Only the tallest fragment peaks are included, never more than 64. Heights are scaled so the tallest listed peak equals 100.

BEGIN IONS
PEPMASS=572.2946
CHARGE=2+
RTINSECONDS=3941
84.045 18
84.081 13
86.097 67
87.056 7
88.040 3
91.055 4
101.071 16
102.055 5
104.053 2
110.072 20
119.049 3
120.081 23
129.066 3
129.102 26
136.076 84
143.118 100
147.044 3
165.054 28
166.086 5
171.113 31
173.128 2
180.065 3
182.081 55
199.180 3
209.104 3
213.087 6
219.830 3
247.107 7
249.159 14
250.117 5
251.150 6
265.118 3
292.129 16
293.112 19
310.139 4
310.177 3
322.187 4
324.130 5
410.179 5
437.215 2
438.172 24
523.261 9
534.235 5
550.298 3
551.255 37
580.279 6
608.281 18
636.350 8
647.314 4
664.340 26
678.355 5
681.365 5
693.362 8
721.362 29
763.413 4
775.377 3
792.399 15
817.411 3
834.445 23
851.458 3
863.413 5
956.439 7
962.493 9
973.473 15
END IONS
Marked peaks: immonium Q-NH3 at 84.045; immonium L/I at 86.097; immonium N at 87.056; immonium D at 88.040; immonium Q at 101.071; immonium H at 110.072; immonium Y at 136.076; a2+ at 143.118; b2+ at 171.113; y1+ at 182.081; int. AH at 209.104; int. HL at 251.150; y2-H2O+ at 292.129; y2-NH3+ at 293.112; y2+ at 310.139; int. AHL at 322.187; int. DAH at 324.130; int. DAHL at 437.215; int. NDAH at 438.172; a6+ at 580.279; b6+ at 608.281; a7+ at 693.362; b7+ at 721.362; b8+ at 834.445; y8-NH3+ at 956.439; y8+ at 973.473
Match: AVNDAHLLQY 0.75 or GIEHGNILQY 0.25

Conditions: The sample was sourced from Homo sapiens. The workflow contained no protease digestion step. The experiment used orbitrap as its mass spectrometer.